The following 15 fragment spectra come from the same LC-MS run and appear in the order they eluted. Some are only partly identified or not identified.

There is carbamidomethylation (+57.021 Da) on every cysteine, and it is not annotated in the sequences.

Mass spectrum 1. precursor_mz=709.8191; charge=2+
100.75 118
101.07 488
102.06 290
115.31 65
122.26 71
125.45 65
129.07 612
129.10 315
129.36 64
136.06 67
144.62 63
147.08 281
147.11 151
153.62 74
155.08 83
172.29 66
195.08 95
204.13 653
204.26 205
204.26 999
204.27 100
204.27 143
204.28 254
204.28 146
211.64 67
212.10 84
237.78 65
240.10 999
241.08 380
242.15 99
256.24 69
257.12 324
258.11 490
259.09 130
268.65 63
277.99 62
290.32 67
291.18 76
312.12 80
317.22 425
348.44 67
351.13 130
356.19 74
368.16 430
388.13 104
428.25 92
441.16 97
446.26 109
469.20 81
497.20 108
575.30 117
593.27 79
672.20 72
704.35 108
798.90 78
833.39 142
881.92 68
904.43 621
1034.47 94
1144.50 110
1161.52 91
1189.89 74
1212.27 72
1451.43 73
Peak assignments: y1 147.11, y2 204.13, y3 317.22, y4 446.26, y5 575.30, y6 704.35, y7 833.39, y8 904.43, y10 1161.52, b2 258.11, y1-H2O 129.10, y4-H2O 428.25, y10-NH3 1144.50, b2-H2O 240.10, b2-NH3 241.08, b3-H2O 368.16, b4-H2O 497.20, a1 102.06, int(QQ) 257.12, int(EE) 259.09, int(EEE) 388.13, imm. Q 101.07
Top candidate: EQQEAEEEELGK
Match confidence: 99%
Could also be: nothing close
PTMs: none
Calculated mass: 1417.6209 Da
Backbone bonds with an ion: 9 of 11
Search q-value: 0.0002

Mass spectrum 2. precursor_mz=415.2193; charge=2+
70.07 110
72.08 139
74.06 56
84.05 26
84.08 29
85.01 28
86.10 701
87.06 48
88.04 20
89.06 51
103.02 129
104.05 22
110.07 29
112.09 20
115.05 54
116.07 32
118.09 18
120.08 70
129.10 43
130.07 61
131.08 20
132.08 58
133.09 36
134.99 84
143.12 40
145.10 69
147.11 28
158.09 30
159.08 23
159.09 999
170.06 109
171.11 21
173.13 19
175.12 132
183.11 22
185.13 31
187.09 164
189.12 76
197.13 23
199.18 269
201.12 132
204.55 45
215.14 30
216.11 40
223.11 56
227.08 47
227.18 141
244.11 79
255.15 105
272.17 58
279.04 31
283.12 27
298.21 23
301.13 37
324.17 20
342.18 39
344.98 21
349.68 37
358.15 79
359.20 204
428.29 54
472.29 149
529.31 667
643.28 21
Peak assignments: y1 175.12, y2 272.17, y3 359.20, y4 472.29, y5 529.31, b2 115.05, b3 301.13, b4 358.15, y1-NH3 158.09, y2-NH3 255.15, y3-NH3 342.18, y6-NH3²⁺ 349.68, b3-H2O 283.12, a2 87.06, int(GI-CO) 143.12, int(GI) 171.11, int(IS-CO) 173.13, int(IS-H2O) 183.11, int(IS) 201.12, int(GW-CO) 216.11, int(GW) 244.11, imm. P 70.07, imm. L/I 86.10, imm. R-NH3 112.09, imm. W 159.09
Top candidate: GGWGISPR
Match confidence: 90%
Could also be: nothing close
PTMs: none
Calculated mass: 828.4242 Da
Backbone bonds with an ion: 6 of 7
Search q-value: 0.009

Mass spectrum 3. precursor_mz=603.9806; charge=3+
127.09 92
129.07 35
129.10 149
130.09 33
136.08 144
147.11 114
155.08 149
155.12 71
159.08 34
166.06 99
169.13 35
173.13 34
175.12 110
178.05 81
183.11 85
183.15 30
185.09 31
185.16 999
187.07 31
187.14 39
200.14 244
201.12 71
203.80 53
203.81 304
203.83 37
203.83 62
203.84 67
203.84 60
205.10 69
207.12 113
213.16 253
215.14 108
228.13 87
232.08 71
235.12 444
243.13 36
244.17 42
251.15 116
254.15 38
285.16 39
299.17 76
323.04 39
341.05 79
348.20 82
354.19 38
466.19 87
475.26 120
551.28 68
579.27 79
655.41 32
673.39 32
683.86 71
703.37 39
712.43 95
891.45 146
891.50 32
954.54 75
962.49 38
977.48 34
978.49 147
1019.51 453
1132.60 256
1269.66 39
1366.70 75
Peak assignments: y1 175.12, y4 475.26, y6 703.37, y8 891.45, y9 962.49, y10 1019.51, y11 1132.60, y12 1269.66, y13 1366.70, y13²⁺ 683.86, b2 213.16, a2 185.16, int(PHL) 348.20, int(ACPH) 466.19
Top candidate: VIACPHLGASTVEAQTR
Match confidence: 99%
Could also be: nothing close
PTMs: only the fixed ones
Calculated mass: 1808.9203 Da
Backbone bonds with an ion: 10 of 16
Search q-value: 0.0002

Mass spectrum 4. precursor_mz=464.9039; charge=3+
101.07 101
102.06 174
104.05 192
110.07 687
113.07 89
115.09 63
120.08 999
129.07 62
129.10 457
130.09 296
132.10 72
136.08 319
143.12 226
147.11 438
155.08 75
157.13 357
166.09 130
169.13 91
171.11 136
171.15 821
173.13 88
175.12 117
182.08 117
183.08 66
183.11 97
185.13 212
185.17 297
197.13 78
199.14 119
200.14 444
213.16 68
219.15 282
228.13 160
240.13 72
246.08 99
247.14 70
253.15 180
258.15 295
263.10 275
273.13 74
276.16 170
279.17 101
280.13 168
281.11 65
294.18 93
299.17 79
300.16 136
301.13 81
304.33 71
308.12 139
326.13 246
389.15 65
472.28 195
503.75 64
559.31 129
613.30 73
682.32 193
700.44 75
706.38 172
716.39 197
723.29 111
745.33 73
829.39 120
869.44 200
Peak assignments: y1 147.11, y2 276.16, y4 472.28, y5 559.31, y6 706.38, y7 869.44, y8²⁺ 503.75, b2 199.14, y1-H2O 129.10, y1-NH3 130.09, y2-H2O 258.15, a2 171.15, int(PV-CO) 169.13, int(PV) 197.13, int(HY-CO) 273.13, int(HY) 301.13, int(GMH) 326.13, imm. E 102.06, imm. M 104.05, imm. H 110.07, imm. F 120.08, imm. Y 136.08
Top candidate: VVGMHYFSPVEK
Match confidence: 99%
Could also be: nothing close
PTMs: none
Calculated mass: 1391.6908 Da
Backbone bonds with an ion: 8 of 11
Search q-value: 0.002

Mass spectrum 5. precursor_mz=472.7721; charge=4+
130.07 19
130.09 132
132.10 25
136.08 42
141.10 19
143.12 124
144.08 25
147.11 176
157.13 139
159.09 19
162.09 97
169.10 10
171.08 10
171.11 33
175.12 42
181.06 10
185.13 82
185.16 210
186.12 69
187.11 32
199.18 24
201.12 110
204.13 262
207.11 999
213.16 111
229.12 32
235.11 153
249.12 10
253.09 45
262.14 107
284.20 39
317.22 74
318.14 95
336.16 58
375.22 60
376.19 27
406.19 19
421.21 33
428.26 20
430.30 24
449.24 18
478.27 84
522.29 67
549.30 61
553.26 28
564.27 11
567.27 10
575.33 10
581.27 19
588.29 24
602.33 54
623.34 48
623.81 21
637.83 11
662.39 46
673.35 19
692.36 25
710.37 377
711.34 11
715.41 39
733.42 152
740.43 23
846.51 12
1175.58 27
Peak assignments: y1 147.11, y2 204.13, y3 317.22, y4 430.30, b2 185.13, b3 284.20, b11²⁺ 623.81, y1-NH3 130.09, y2-H2O 186.12, y2-NH3 187.11, a2 157.13
Top candidate: LAVDHENVRPDIVILGK
Match confidence: 90%
Could also be: nothing close
PTMs: none
Calculated mass: 1887.0578 Da
Backbone bonds with an ion: 7 of 16
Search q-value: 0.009

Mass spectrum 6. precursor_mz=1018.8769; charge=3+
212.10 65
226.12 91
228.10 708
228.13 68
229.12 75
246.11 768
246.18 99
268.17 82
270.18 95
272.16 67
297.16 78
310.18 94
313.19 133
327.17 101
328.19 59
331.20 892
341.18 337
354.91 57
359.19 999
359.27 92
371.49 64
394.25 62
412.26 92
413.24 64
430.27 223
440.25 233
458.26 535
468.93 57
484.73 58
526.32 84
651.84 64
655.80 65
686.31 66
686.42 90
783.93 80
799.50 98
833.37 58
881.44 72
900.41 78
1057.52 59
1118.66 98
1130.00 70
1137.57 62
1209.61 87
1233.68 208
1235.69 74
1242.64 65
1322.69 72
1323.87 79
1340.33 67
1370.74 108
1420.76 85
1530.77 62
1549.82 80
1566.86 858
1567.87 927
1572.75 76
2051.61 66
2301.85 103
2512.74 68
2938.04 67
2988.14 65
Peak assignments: y2 246.18, y3 359.27, y6 686.42, y7 799.50, y10 1118.66, y11 1233.68, y12 1370.74, y14 1566.86, y14²⁺ 783.93, y24²⁺ 1242.64, b3 246.11, b4 359.19, b5 458.26, b3-H2O 228.10, b4-H2O 341.18, b5-H2O 440.25, a4 331.20, a5 430.27, int(ID) 229.12, int(AVP) 268.17, int(GLV) 270.18, int(TGL) 272.16, int(QAI) 313.19, int(VID) 328.19, int(QAIV) 412.26, y14 isotope 1567.87
Top candidate: STGLVIDSGATQTSAVPVHDGYVLQQAIVK
Match confidence: 90%
Could also be: nothing close
PTMs: none
Calculated mass: 3053.6033 Da
Backbone bonds with an ion: 12 of 29
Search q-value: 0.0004

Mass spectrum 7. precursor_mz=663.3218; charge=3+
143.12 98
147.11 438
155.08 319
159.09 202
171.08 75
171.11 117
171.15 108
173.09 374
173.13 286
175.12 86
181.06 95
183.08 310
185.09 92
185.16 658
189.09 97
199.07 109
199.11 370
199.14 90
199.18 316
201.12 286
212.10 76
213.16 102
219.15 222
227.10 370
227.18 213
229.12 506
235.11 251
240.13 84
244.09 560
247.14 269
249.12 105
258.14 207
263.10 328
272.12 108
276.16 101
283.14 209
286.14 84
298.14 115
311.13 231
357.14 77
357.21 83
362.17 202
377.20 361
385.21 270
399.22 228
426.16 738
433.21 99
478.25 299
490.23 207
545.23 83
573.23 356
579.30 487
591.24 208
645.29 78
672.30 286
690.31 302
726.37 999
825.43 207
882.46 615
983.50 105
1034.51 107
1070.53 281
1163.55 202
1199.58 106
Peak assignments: y1 147.11, y2 276.16, y3 377.20, y4 478.25, y5 579.30, y6 726.37, y7 825.43, y8 882.46, y9 983.50, y10 1070.53, y11 1199.58, b6 591.24, b7 690.31, y2-H2O 258.14, b2-H2O 183.08, b4-H2O 311.13, b5-H2O 426.16, b6-H2O 573.23, b7-H2O 672.30, a2 173.09, int(ST-H2O) 171.08, int(VV-CO) 171.15, int(ST) 189.09, int(VV) 199.14, int(VE-CO) 201.12, int(FV-CO) 219.15, int(VE) 229.12, int(DF-CO) 235.11, int(GAD) 244.09, int(FV) 247.14, int(FT) 249.12, int(DF) 263.10, int(DFV) 362.17, int(ADFV) 433.21
Top candidate: EAGADFVVESTGVFTTTEK
Match confidence: 99%
Could also be: nothing close
PTMs: none
Calculated mass: 1986.9422 Da
Backbone bonds with an ion: 13 of 18
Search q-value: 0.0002

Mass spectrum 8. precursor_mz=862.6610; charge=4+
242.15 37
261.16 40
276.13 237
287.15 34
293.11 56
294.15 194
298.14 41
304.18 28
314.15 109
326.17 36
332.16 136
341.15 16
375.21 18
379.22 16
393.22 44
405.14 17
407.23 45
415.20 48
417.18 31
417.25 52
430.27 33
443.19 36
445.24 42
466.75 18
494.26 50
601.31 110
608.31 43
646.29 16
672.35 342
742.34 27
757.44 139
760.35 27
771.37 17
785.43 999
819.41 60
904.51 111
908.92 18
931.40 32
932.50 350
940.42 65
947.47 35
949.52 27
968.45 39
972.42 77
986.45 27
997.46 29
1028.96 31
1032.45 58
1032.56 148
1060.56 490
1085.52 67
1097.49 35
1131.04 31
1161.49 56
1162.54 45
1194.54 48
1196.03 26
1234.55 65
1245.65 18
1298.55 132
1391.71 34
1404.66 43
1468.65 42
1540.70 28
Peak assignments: y2 294.15, y3 407.23, y4 494.26, y5 608.31, y6 771.37, y7 931.40, y8 1032.45, y9 1161.49, y10 1298.55, y12 1468.65, y17²⁺ 972.42, y18²⁺ 1028.96, y21²⁺ 1194.54, b2 304.18, b3 375.21, b5 601.31, b6 672.35, b7 785.43, b7²⁺ 393.22, b8 932.50, b8²⁺ 466.75, b9 1060.56, b12 1391.71, y4-CH4SO 430.27, y8-CH4SO 968.45, y9-CH4SO 1097.49, y10-CH4SO 1234.55, y12-CH4SO 1404.66, y17-CH4SO²⁺ 940.42, y21-CH4SO²⁺ 1162.54, b2-NH3 287.15, a7 757.44, a8 904.51, a9 1032.56, int(AGI) 242.15, int(LF) 261.16, int(FQ) 276.13, int(APE) 298.14, int(PSF-H2O) 314.15, int(PSF) 332.16, int(GM(ox)EA) 405.14, int(PSFL) 445.24
Top candidate: FRAPEALFQPSFLGM(ox)EAAGIHETCYNSIM(ox)K
Match confidence: 99%
Could also be: nothing close
PTMs: oxidation on M15 and oxidation on M29
Calculated mass: 3446.6098 Da
Backbone bonds with an ion: 19 of 29
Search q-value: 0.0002

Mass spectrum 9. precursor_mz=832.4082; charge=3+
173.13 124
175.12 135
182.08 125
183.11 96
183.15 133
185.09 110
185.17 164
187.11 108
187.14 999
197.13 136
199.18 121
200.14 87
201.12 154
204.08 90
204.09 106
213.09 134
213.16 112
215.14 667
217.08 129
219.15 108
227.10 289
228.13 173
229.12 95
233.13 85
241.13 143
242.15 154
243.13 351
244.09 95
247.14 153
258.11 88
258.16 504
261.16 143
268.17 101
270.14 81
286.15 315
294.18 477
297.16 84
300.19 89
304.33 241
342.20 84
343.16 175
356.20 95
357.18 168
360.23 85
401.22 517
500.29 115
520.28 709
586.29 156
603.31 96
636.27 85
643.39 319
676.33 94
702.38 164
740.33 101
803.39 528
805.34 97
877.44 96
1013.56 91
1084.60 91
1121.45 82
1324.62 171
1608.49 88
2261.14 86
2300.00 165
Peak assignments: y2 294.18, y4 520.28, y7 803.39, y12 1324.62, b2 215.14, b3 401.22, b4 500.29, b2-H2O 197.13, a2 187.14, int(VLE) 342.20
Top candidate: TLWVLEISDNPGTHEPGEPEFK
Match confidence: 90%
Could also be: nothing close
PTMs: none
Calculated mass: 2494.2016 Da
Backbone bonds with an ion: 7 of 21
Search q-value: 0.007

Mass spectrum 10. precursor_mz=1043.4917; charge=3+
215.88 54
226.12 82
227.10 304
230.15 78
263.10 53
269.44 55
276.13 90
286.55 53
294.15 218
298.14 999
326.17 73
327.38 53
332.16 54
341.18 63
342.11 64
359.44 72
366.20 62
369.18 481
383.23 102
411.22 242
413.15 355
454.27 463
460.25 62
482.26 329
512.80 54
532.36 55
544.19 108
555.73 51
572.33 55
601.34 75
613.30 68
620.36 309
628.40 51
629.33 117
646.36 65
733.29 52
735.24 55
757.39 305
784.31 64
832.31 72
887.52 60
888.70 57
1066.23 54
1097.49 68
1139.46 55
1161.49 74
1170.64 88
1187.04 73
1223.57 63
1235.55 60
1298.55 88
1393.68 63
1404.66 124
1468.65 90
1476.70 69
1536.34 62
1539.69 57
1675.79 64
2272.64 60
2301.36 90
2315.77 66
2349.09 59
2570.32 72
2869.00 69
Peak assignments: y2 294.15, y9 1161.49, y10 1298.55, y12 1468.65, y13 1539.69, b3 298.14, b4 369.18, b5 482.26, b6 629.33, b7 757.39, y2-CH4SO 230.15, y9-CH4SO 1097.49, y12-CH4SO 1404.66, a4 341.18, a5 454.27, a6 601.34, int(PSF) 332.16, int(PEAL) 411.22, int(ALFQ) 460.25
Top candidate: APEALFQPSFLGMEAAGIHETCYNSIM(ox)K
Match confidence: 90%
Could also be: nothing close
PTMs: oxidation on M27
Calculated mass: 3127.4453 Da
Backbone bonds with an ion: 10 of 27
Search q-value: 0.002

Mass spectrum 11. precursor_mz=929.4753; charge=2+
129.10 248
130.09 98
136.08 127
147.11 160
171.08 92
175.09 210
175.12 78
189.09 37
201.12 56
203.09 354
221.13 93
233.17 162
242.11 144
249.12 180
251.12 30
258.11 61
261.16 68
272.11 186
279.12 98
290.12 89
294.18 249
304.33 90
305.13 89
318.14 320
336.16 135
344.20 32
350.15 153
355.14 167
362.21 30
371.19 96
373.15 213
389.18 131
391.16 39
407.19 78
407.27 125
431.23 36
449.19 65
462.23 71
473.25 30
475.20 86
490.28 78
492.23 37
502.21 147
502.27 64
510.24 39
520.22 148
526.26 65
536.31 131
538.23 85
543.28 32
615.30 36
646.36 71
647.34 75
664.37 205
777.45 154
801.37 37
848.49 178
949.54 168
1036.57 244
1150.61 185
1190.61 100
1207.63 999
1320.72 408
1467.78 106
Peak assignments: y1 147.11, y2 294.18, y3 407.27, y4 536.31, y5 664.37, y6 777.45, y7 848.49, y8 949.54, y9 1036.57, y10 1150.61, y11 1207.63, y12 1320.72, y13 1467.78, b2 203.09, b3 290.12, b4 391.16, b5 538.23, y1-H2O 129.10, y1-NH3 130.09, y5-H2O 646.36, y5-NH3 647.34, y11-NH3 1190.61, b3-H2O 272.11, b4-H2O 373.15, b5-H2O 520.22, a2 175.09, a5 510.24, int(ST-H2O) 171.08, int(ST) 189.09, int(TF-CO) 221.13, int(FI-CO) 233.17, int(TF) 249.12, int(QE) 258.11, int(FI) 261.16, int(STF-H2O) 318.14, int(STF) 336.16, int(TFI-H2O) 344.20, int(TFI) 362.21, int(IQE) 371.19, int(ASTF) 407.19
Top candidate: MASTFIGNSTAIQELFK
Match confidence: 99%
Could also be: nothing close
PTMs: none
Calculated mass: 1856.9342 Da
Backbone bonds with an ion: 15 of 16
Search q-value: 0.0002

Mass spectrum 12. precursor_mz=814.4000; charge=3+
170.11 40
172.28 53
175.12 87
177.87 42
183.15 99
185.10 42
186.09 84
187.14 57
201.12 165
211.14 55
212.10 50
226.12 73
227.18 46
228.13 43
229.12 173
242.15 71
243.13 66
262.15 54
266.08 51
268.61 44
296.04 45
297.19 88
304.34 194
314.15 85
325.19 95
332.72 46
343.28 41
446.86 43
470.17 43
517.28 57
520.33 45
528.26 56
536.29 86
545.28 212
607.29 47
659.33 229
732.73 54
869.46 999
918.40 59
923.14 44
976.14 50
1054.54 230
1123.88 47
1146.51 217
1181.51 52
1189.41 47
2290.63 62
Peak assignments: y1 175.12, y2 262.15, y4 545.28, y5 659.33, y7 869.46, y9 1054.54, b3 226.12, b4 325.19, b9 918.40, b11 1146.51, y4-NH3 528.26, a4 297.19, int(PI-CO) 183.15, int(QG) 186.09, int(LD-CO) 201.12, int(PI) 211.14, int(NP) 212.10, int(IN) 228.13, int(LD) 229.12, int(IQ) 242.15, int(QGQ) 314.15
Top candidate: GPAVMAEDFLDIQGQPINPWSR
Match confidence: 90%
Could also be: nothing close
PTMs: none
Calculated mass: 2440.1845 Da
Backbone bonds with an ion: 10 of 21
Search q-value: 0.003

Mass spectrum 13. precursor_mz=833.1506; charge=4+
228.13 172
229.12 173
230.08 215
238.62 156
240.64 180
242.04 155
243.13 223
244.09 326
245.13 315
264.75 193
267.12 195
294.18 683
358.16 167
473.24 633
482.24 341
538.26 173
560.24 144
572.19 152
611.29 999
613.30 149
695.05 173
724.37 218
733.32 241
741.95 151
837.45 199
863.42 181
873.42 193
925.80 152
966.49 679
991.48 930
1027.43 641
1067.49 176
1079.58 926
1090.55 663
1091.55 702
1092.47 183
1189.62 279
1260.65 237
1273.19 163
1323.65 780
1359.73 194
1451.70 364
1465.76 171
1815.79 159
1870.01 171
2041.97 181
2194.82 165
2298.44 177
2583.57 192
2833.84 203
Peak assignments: y2 294.18, y5 733.32, y7 1027.43, b5 538.26, b8 863.42, b9 991.48, b10 1090.55, b11 1189.62, b12 1260.65, b13 1359.73, y5-H2O²⁺ 358.16, y8-CH4SO 1092.47, int(DPFI) 473.24, b10 isotope 1091.55
Top candidate: ASLEHPEVQVVAVNDPFIDLEYMEYM(ox)FK
Match confidence: 80%
Could also be: ASLEHPEVQVVAVNDPFIDLEYM(ox)EYMFK (prob. 5%)

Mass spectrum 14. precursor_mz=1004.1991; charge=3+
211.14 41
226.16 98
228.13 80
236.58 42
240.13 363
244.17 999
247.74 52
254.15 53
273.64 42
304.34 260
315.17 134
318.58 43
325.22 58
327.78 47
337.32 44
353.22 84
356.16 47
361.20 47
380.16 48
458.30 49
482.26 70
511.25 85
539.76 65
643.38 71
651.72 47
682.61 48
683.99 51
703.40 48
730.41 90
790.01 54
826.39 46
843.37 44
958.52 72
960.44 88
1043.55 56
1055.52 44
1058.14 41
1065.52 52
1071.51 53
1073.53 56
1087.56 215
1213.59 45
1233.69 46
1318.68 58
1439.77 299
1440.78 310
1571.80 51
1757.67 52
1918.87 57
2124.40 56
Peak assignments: y2 244.17, y4 458.30, y6 643.38, y7 730.41, y9 958.52, y10 1087.56, y14 1439.77, b9 960.44, b10 1073.53, b15 1571.80, y2-H2O 226.16, b5-H2O 511.25, b8-H2O 843.37, b10-H2O 1055.52, b12-H2O 1213.59, int(LN) 228.13, int(PAA) 240.13, int(SLN) 315.17, int(LPAA) 353.22, int(PAAIE) 482.26, y14 isotope 1440.78
Top candidate: EGTQLMNSVLASLNLPAAIEDLSGQTIPK
Match confidence: 90%
Could also be: nothing close
PTMs: none
Calculated mass: 3009.5693 Da
Backbone bonds with an ion: 9 of 28
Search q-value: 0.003

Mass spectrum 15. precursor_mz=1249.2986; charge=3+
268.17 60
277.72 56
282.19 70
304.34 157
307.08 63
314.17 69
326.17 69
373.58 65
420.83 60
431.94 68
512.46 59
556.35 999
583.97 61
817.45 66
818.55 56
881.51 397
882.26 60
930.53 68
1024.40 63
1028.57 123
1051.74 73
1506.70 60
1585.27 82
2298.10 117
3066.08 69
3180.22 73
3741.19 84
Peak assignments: y5 556.35, y8 881.51, y9 1028.57, b3 314.17, b7 817.45, b8 930.53, int(PLG) 268.17, int(PLD) 326.17
Top candidate: ALELLNYLGALDDNGDLTPLGSMMAEFPLDPQLAK
Match confidence: 60%
Could also be: nothing close

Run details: Peptides were produced with trypsin as the protease. Recorded on Q Exactive.